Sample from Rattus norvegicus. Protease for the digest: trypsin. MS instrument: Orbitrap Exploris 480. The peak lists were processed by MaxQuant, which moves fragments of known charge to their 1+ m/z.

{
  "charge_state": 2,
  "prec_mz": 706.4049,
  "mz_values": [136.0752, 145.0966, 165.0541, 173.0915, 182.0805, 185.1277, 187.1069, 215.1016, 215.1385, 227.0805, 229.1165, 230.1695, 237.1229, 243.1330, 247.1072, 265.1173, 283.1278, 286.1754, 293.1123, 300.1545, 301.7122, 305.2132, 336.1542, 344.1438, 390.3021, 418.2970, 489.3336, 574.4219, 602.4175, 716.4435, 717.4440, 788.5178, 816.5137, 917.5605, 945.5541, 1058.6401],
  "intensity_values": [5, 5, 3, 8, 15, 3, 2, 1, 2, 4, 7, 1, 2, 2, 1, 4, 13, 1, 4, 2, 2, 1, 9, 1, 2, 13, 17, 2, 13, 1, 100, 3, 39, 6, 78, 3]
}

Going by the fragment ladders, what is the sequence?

The precursor appears at m/z 706.4049 with charge 2+; its neutral mass is 1410.795 Da.

Series: b; read from: N-terminus; start: a proton (1.007):
b1 418.2970: +417.2897 = L/I with the terminal +304.21
b2 489.3336: +71.0366 = A
b3 602.4175: +113.0839 = L/I
b4 717.4440: +115.0265 = D
b5 816.5137: +99.0697 = V
b6 945.5541: +129.0404 = E
b7 1058.6401: +113.0860 = L/I
Gap from the last b ion to MH+ - H2O: 335.15 = residues not identified by this step

Sequence with mass gaps: (tmtpro)-LALDVEL{335.15}. L is written for L/I.

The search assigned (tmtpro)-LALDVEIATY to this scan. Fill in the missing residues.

The gap of 335.15 is ATY, calculated 335.148.
Total: 1410.793 Da calculated, 1410.795 Da from the precursor.

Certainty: 99%
Labelled peaks: 182.0805 -> y1 | 283.1278 -> y2 | 418.2970 -> b1 | 489.3336 -> b2 | 602.4175 -> b3 | 717.4440 -> b4 | 816.5137 -> b5 | 945.5541 -> b6 | 1058.6401 -> b7 | 265.1173 -> y2-H2O | 336.1542 -> y3-H2O | 390.3021 -> a1 | 574.4219 -> a3 | 788.5178 -> a5 | 917.5605 -> a6 | 145.0966 -> internal AT-CO | 173.0915 -> internal AT | 185.1277 -> internal AL | 187.1069 -> internal DV-CO | 215.1016 -> internal DV | 215.1385 -> internal EI-CO | 229.1165 -> internal LD | 243.1330 -> internal EI | 286.1754 -> internal IAT | 300.1545 -> internal ALD | 344.1438 -> internal DVE | 136.0752 -> immonium Y | 305.2132 -> tag ion